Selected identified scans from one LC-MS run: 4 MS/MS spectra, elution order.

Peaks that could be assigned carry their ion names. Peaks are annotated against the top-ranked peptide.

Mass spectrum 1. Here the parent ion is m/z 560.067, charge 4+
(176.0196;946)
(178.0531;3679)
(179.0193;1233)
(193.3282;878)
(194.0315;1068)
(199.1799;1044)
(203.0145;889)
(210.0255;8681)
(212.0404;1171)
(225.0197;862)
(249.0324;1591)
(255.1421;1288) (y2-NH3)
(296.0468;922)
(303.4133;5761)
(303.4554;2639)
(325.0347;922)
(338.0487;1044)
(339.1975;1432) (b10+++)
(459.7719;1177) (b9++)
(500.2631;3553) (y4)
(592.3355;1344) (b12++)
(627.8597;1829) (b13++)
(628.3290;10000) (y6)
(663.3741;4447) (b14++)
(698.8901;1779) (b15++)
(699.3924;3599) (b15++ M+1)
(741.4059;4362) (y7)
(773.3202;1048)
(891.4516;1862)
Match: KAPKPAMPPPPAAAAVIGAPMPR via the M+1 peak
Confidence: 90%
Could also be: none in contention
Modified residues: none; Molecular formula: C102H170N28O24S2; Calculated mass: 2235.2384 Da

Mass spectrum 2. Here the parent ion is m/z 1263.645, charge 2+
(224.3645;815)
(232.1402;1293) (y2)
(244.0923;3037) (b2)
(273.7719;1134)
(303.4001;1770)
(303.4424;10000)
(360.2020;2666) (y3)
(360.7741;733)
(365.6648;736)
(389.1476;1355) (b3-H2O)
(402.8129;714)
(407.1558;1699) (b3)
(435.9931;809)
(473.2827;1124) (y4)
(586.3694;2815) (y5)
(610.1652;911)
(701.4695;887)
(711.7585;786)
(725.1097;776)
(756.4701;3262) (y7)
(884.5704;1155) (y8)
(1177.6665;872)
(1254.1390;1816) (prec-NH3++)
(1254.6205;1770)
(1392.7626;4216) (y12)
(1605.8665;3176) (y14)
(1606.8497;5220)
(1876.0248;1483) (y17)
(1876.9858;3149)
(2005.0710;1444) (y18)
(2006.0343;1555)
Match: ENYLEGNVNVESYEKGILIQGR via the M+2 peak
Confidence: 90%
Could also be: ENYLEGN(+0.98)VNVESYEKGILIQGR via the M+1 peak [5%]
A deamidated peptide is hard to tell from a heavier isotope of the unmodified one.
Modified residues: none; Molecular formula: C110H174N30O38; Calculated mass: 2523.2605 Da

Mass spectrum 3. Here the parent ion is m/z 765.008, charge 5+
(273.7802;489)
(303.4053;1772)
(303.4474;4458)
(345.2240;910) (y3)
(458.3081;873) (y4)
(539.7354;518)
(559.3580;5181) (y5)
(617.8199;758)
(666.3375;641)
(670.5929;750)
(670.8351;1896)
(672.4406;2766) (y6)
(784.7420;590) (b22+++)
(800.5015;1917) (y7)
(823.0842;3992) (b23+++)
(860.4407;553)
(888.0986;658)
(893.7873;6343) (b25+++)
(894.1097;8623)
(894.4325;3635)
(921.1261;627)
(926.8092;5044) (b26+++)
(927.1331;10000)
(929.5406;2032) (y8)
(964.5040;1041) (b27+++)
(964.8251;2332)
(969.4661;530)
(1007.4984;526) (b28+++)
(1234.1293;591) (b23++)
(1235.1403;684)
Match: WLRPSGGASGEKSATRKPDQLEDPDVLEQLTLLGR via the M+1 peak
Confidence: 90%
Could also be: none in contention
Modified residues: none; Molecular formula: C165H271N49O55; Calculated mass: 3818.9915 Da

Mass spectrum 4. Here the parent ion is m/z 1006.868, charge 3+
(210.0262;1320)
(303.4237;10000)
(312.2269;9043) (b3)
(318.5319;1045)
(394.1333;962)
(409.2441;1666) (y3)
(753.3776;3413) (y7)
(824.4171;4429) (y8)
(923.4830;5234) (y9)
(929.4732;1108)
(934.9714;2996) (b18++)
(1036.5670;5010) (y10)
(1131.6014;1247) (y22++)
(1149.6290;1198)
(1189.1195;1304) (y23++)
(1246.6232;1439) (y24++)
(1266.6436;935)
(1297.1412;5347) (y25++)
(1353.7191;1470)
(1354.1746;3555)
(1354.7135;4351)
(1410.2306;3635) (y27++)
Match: VVLLTDDAGNRAKAEAEDILVASAADYVK via the M+1 peak
Confidence: 90%
Could also be: none in contention
Modified residues: none; Molecular formula: C131H217N35O46; Calculated mass: 3016.5717 Da

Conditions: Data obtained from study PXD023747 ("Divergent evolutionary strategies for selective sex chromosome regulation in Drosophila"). The sample analysed here came from Drosophila virilis. The study asks how the dosage compensation complex selects X-chromosome binding sites in Drosophila virilis compared with D. melanogaster. FLAG-tagged virilis MSL2 was affinity-purified and its interacting proteins identified by label-free mass spectrometry against FLAG-only control pull-downs, with 4 biological replicates each. FLAG pull-down; on-bead trypsin digestion, reduction, alkylation, desalting; Ultimate 3000 nanoLC, 15 cm ReproSil C18-AQ column, 50-min acetonitrile gradient; Q Exactive HF, data-dependent top-10 acquisition, label-free. Digestion was done with trypsin. MS/MS on Q Exactive HF, fragmentation by HCD.